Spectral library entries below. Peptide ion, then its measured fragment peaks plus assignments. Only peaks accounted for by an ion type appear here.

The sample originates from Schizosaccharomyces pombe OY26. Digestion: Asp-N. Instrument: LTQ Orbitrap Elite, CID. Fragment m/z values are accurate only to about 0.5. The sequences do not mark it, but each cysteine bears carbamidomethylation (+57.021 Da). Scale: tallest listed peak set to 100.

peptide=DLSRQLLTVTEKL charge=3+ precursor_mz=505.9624
201.1	32	a2+
229.1	10	b2+
260.2	23	y2+
295.4	8	y5++
345.9	17	y6++
357.3	32	b6++
389.3	21	y3+
402.2	12	y7++
413.9	88	b7++
464.4	46	b8++
472.2	9	b4+
514.0	9	b9++ or y9-H2O++
589.4	40	y5+
590.4	13	y5+ isotope
644.8	90	y11++
690.4	100	y6+
691.5	28	y6+ isotope
693.2	76	b12++
713.4	30	b6+
714.4	8	b6+ isotope
826.5	28	b7+
827.4	10	b7+ isotope
Estimated confidence: high

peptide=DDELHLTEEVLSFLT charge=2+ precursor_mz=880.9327
449.3	16	y4-H2O+
765.0	52	b13++
821.7	100	b14++
824.4	17	b7+
1020.6	12	y9-H2O+
1082.5	28	b9+
1163.6	18	b10-H2O+
1181.6	42	b10+
1182.5	28	b10+ isotope
1294.7	59	b11+
1295.7	32	b11+ isotope
1363.7	24	b12-H2O+
1381.7	18	b12+
1510.8	31	b13-H2O+
1511.8	13	b13-H2O+ isotope
Estimated confidence: high